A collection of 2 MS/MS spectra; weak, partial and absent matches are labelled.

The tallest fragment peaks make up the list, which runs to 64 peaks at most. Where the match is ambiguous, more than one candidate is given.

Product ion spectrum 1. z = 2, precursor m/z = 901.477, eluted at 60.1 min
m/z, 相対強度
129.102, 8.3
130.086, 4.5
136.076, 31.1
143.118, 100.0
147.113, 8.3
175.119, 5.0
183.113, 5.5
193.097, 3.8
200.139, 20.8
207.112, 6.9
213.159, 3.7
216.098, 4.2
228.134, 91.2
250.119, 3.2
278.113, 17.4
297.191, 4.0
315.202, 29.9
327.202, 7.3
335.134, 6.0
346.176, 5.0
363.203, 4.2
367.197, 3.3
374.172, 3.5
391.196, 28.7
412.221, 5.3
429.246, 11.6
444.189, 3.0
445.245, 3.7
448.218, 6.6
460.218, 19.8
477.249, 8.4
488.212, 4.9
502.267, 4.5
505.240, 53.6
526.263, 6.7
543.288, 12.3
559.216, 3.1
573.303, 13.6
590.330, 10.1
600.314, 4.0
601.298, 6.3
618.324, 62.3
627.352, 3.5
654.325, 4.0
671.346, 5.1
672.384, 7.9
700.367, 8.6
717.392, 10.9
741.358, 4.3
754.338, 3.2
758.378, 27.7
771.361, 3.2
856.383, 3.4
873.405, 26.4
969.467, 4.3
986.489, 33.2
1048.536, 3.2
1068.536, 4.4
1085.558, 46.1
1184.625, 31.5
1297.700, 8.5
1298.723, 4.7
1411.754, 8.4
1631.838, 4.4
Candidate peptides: {"(cam)-LGYNLVVLDSQNNPAK": "80%", "another sequence or form": "20%"}
Measured neutral mass: 1800.939 Da
Matched peaks:
m/z 129.102: y1-H2O
m/z 130.086: y1-NH3
m/z 136.076: Y immonium
m/z 143.118: a1
m/z 147.113: y1
m/z 200.139: a2
m/z 213.159: int. LV
m/z 216.098: int. SQ
m/z 228.134: b2
m/z 250.119: int. YN-CO
m/z 278.113: int. YN
m/z 297.191: y3-H2O
m/z 315.202: y3
m/z 327.202: int. NLV
m/z 335.134: int. GYN
m/z 363.203: a3
m/z 391.196: b3
m/z 412.221: y4-NH3
m/z 429.246: y4
m/z 448.218: int. GYNL
m/z 477.249: a4
m/z 488.212: b4-NH3
m/z 505.240: b4
m/z 526.263: y5-NH3
m/z 543.288: y5
m/z 590.330: a5
m/z 600.314: b5-H2O
m/z 601.298: b5-NH3
m/z 618.324: b5
m/z 654.325: y6-NH3
m/z 671.346: y6
m/z 700.367: b6-NH3
m/z 717.392: b6
m/z 741.358: y7-NH3
m/z 758.378: y7
m/z 856.383: y8-NH3
m/z 873.405: y8
m/z 969.467: y9-NH3
m/z 986.489: y9
m/z 1068.536: y10-NH3
m/z 1085.558: y10
m/z 1184.625: y11
m/z 1297.700: y12
m/z 1411.754: y13
m/z 1631.838: y15

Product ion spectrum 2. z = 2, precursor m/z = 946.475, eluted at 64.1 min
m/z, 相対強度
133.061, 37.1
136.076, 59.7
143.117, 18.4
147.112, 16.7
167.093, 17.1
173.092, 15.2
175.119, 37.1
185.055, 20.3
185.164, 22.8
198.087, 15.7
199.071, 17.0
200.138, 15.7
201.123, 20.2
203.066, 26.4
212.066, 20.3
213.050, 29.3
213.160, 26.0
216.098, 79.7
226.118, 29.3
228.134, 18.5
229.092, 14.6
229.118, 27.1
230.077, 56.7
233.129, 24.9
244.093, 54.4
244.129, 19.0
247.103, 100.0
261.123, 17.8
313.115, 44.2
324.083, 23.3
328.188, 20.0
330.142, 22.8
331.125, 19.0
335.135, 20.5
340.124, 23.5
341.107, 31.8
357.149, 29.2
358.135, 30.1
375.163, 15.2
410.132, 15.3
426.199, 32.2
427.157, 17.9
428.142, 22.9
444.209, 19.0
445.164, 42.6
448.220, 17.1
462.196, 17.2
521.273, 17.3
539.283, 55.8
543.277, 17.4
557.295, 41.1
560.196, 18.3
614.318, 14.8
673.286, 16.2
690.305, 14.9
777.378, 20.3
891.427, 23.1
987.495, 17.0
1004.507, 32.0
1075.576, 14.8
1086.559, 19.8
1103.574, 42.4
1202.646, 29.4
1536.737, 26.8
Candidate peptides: {"EADKLGYNLVVLDSQNN": "99%"}
Explained intensity: 72%
Protein: Ribose import binding protein RbsB (rbsB, P02925)
Protein positions: 51-67
Organism: Escherichia coli
Measured neutral mass: 1890.935 Da
Matched peaks:
m/z 133.061: y1
m/z 136.076: Y immonium
m/z 173.092: a2
m/z 185.055: int. DS-H2O
m/z 185.164: int. LV-CO
m/z 198.087: int. SQ-H2O
m/z 200.138: int. NL-CO
m/z 201.123: int. LD-CO
m/z 203.066: int. DS
m/z 213.160: int. LV
m/z 216.098: int. SQ
m/z 228.134: int. NL
m/z 229.092: y2-H2O
m/z 229.118: int. LD
m/z 230.077: y2-NH3
m/z 244.129: int. DK
m/z 247.103: y2
m/z 313.115: int. DSQ-H2O
m/z 328.188: int. VLD
m/z 330.142: int. SQN
m/z 331.125: int. DSQ
m/z 335.135: int. GYN
m/z 357.149: y3-H2O
m/z 358.135: y3-NH3
m/z 375.163: y3
m/z 426.199: b4-H2O
m/z 444.209: b4
m/z 445.164: y4-NH3
m/z 448.220: int. LGYN
m/z 462.196: y4
m/z 539.283: b5-H2O
m/z 557.295: b5
m/z 560.196: y5-NH3
m/z 614.318: b6
m/z 673.286: y6-NH3
m/z 690.305: y6
m/z 777.378: b7
m/z 891.427: b8
m/z 1004.507: b9
m/z 1075.576: a10
m/z 1086.559: b10-NH3
m/z 1103.574: b10
m/z 1202.646: b11

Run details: The sample comes from Escherichia coli. Digest: trypsin. Instrument: Q Exactive, HCD.